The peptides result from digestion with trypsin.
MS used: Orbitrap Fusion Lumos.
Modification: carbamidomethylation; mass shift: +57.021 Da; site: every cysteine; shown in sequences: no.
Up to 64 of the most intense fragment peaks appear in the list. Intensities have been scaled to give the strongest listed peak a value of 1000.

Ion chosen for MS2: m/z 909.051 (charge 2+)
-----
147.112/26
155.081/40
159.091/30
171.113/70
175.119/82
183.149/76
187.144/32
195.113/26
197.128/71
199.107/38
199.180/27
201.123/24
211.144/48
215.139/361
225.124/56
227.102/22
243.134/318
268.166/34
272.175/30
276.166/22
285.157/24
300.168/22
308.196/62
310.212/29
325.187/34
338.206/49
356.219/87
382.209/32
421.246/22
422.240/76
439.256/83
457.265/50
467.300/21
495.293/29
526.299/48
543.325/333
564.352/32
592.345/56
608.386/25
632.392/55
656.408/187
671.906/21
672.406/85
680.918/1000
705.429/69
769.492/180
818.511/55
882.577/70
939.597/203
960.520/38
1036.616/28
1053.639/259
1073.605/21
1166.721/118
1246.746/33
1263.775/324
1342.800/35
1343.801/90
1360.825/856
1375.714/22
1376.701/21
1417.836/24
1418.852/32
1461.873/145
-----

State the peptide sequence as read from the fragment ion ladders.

From precursor m/z 909.051 and charge 2+, the neutral mass comes to 1816.087 Da.

y ions: C-terminus first, starting mass water plus a proton (19.018):
y1 175.119: +156.101 = R
y2 276.166: +101.047 = T
y 543.325: +267.159 = a stretch that the mass alone does not identify
y 656.408: +113.083 = L/I
y 769.492: +113.084 = L/I
y 882.577: +113.085 = L/I
y 939.597: +57.020 = G
y 1053.639: +114.042 = N
y 1166.721: +113.082 = L/I
y 1263.775: +97.054 = P
y 1360.825: +97.050 = P
y 1461.873: +101.048 = T
Subtracting the last y ion from MH+: 355.22 = a stretch that the mass alone does not identify

The b series goes from the N-terminus, and its starting value is a proton (1.007):
b2 243.134: +242.127 = a gap consistent with E + L/I, or K + N
b3 356.219: +113.085 = L/I
b4 457.265: +101.046 = T

The steps fix [242.127 Da]LTPPLNGLLL[267.159 Da]TR, where a mass stands for residues that they leave open. Leu and Ile weigh the same, so both are written L.

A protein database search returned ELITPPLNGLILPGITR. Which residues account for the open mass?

242.127 Da is EL, whose residues add up to 242.127.
267.159 Da is PGI, whose residues add up to 267.158.
Its calculated mass is 1816.082 Da, and the precursor gives 1816.087.

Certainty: firm, 99%
Identified fragments:
y(1): 175.119
y(2): 276.166
y(5): 543.325
y(6): 656.408
y(7): 769.492
y(8): 882.577
y(9): 939.597
y(10): 1053.639
y(11): 1166.721
y(12): 1263.775
y(12)^2: 632.392
y(13): 1360.825
y(13)^2: 680.918
y(14): 1461.873
b(2): 243.134
b(3): 356.219
b(4): 457.265
y(5)-NH3: 526.299
y(10)-NH3: 1036.616
y(12)-NH3: 1246.746
y(13)-NH3: 1343.801
y(13)-NH3^2: 672.406
b(2)-H2O: 225.124
b(3)-H2O: 338.206
b(4)-H2O: 439.256
a(2): 215.139
internal-PG: 155.081
internal-GL: 171.113
internal-PL-CO: 183.149
internal-PP: 195.113
internal-TP: 199.107
internal-PL: 211.144
internal-LPG: 268.166
internal-LNG: 285.157
internal-PPL: 308.196
internal-PLN: 325.187
internal-PLNG: 382.209
internal-PPLN: 422.240
internal-PLNGL: 495.293
internal-PPLNGL: 592.345